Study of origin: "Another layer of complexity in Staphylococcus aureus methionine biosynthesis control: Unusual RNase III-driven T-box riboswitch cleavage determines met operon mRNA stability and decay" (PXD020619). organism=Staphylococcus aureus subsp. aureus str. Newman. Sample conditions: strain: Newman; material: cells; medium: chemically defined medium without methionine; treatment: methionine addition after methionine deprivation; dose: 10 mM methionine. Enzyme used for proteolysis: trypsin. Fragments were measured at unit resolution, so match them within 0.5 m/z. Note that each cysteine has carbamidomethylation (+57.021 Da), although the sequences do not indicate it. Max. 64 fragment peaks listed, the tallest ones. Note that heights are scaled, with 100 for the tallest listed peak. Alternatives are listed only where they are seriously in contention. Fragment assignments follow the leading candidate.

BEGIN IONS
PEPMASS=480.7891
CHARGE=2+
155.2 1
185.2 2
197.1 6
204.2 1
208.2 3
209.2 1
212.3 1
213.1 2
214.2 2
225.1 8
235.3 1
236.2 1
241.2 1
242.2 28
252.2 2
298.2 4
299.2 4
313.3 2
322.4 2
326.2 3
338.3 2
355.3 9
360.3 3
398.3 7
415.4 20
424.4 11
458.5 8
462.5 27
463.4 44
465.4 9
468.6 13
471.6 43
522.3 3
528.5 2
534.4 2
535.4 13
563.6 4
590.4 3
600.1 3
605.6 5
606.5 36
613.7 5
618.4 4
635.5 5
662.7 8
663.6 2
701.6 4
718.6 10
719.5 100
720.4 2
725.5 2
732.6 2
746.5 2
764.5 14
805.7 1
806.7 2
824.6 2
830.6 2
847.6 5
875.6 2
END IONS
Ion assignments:
155.2,y1
299.2,y3
535.4,y5
606.5,y6
719.5,y7
847.6,y8
424.4,y8^2
355.3,b3
563.6,b5
806.7,b8
415.4,y8-H2O^2
242.2,b2 or y2
471.6,precursor-H2O^2
720.4,y7 M+1
Rank 1: LQLAHVGSK[Label:13C(6)15N(2)] (0.99)
Mods: a heavy SILAC label on K9
Error: -0.7 ppm
Share of listed intensity explained: 54%
From protein: Dihydrolipoyl dehydrogenase (lpdA, A0A0H3K8R2)
Residues: 322-330